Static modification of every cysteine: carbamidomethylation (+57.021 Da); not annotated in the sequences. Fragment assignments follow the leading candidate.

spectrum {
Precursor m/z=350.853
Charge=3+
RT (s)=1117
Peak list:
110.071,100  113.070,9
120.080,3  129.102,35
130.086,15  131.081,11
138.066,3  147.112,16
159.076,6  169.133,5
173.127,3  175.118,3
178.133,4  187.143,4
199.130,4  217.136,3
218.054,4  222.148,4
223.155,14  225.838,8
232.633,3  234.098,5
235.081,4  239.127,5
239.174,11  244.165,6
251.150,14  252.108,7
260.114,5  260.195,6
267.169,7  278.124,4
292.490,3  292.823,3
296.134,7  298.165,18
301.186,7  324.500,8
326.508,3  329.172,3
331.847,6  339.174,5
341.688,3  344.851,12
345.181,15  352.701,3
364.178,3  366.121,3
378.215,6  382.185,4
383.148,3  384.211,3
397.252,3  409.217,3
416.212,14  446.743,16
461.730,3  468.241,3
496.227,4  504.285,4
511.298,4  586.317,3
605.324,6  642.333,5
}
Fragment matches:
147.112  y1 +K
260.195  y2 +L
397.252  y3 +H
199.130  y3++
511.298  y4 +N
642.333  y5 +M
378.215  y6++ +L
446.743  y7++ +H
298.165  y7+++
331.847  y8+++ +T
159.076  b2 +GT
296.134  b3 +H
409.217  b4 +L
129.102  y1-H2O
130.086  y1-NH3
278.124  b3-H2O
131.081  a2
344.851  precursor-H2O+++
345.181  precursor-NH3+++
223.155  int HL-CO
251.150  int HL
252.108  int NH
383.148  int MNH
110.071  imm. H
Peptide candidates:
1. GTHLMNHLK (0.99)
Elemental formula: C45H75N15O12S | Theoretical neutral mass: 1049.5440 Da | Intensity explained: 64% | Backbone bonds with an ion: 8 of 8 | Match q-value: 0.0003 | Specificity: one end was not made by the enzyme | Stretches of unproven order: none

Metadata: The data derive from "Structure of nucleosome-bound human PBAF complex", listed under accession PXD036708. The sample analysed here came from Homo sapiens. Sample details: strain: Expi293F; material: purified recombinant PBAF complex bound to acetylated nucleosome; treatment: DSS cross-linking with ADP-BeF3. Protease used: trypsin. The peptide ions were fragmented by HCD; the mass spectrometer was Q Exactive.